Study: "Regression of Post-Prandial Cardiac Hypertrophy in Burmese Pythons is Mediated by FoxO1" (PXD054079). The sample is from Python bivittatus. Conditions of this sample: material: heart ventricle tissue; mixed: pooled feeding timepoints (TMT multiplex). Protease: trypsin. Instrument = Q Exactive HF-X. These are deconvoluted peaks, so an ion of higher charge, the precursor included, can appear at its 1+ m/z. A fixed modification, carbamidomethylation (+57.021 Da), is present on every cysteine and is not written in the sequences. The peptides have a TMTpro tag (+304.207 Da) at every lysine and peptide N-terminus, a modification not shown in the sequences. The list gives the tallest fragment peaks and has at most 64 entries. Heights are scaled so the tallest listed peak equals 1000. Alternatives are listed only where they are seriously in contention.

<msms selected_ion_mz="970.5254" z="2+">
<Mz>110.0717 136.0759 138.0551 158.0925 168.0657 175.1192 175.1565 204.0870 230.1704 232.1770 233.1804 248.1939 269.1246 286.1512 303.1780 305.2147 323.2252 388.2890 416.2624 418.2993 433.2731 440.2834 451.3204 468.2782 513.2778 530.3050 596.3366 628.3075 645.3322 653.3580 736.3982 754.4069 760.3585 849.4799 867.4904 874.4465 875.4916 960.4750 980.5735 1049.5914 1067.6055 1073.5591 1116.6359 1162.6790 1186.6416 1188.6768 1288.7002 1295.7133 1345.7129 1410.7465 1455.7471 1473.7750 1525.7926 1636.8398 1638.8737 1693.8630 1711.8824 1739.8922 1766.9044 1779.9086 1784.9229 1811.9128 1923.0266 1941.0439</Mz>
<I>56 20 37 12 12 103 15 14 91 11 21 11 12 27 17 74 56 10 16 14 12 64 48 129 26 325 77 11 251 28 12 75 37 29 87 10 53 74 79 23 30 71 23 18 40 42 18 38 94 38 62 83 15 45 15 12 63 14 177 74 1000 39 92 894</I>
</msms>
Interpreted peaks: 175.1192 y1+ +R | 303.1780 y2+ +Q | 416.2624 y3+ +L | 530.3050 y4+ +N | 645.3322 y5+ +D | 760.3585 y6+ +D | 960.4750 y8+ +SI | 1073.5591 y9+ +L | 1186.6416 y10+ +I | 468.2782 b1+ +Y | 596.3366 b2+ +Q | 653.3580 b3+ +G | 754.4069 b4+ +T | 867.4904 b5+ +I | 980.5735 b6+ +L | 1067.6055 b7+ +S | 1295.7133 b9+ +ID | 1410.7465 b10+ +D | 158.0925 y1-NH3+ | 286.1512 y2-NH3+ | 513.2778 y4-NH3+ | 628.3075 y5-NH3+ | 1455.7471 y13-NH3+ | 736.3982 b4-H2O+ | 849.4799 b5-H2O+ | 1049.5914 b7-H2O+ | 1162.6790 b8-H2O+ | 440.2834 a1+ | 136.0759 immonium Y | 305.2147 cleaved tag
Peptide call: YQGTILSIDDNLQR
Confidence in the match: 99%
Not ruled out: none
Modified residues: only the fixed ones | Precursor mass error: +1.4 ppm | Share of listed intensity explained: 37% | Backbone bonds with an ion: 13 of 13 | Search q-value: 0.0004 | Protein: Desmoglein-1 (DSG1, Q02413) | Position in protein: 460-473 | Protein's organism: Homo sapiens | Residues the ladder does not order: none